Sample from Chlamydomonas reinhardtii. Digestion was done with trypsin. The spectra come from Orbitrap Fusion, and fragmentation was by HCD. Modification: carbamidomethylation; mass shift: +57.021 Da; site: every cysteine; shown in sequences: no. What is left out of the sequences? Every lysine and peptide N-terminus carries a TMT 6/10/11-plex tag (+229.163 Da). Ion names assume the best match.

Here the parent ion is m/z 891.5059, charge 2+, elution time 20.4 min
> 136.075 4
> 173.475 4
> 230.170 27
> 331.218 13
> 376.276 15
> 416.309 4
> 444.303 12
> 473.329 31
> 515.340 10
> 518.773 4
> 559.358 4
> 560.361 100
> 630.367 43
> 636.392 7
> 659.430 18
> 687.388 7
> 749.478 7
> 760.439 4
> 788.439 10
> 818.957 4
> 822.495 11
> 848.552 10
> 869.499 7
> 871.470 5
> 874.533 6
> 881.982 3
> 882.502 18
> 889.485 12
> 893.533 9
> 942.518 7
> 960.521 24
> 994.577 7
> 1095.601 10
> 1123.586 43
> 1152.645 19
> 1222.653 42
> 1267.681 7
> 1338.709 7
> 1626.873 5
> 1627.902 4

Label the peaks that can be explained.
| m/z | ion |
|---|---|
| 136.075 | immonium Y |
| 230.170 | intact tag |
| 331.218 | b1 |
| 376.276 | y1 |
| 416.309 | a2 |
| 444.303 | b2 |
| 515.340 | b3 |
| 560.361 | y3 |
| 630.367 | b4 |
| 659.430 | y4 |
| 687.388 | b5 |
| 760.439 | a6 |
| 788.439 | b6 |
| 822.495 | y5 |
| 871.470 | b7-H2O |
| 882.502 | precursor-H2O++ |
| 889.485 | b7 |
| 893.533 | y6 |
| 942.518 | b8-H2O |
| 960.521 | b8 |
| 994.577 | y7 |
| 1123.586 | b9 |
| 1152.645 | y9 |
| 1222.653 | b10 |
| 1267.681 | y10 |
| 1338.709 | y11 |

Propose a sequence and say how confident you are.
TLADGTTAYVPSK, probability 99%

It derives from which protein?
Uncharacterized protein (CHLRE_18g750047v5, A0A2K3CNK7), residues 3993 to 4005; number of other genes with the same peptide: 3.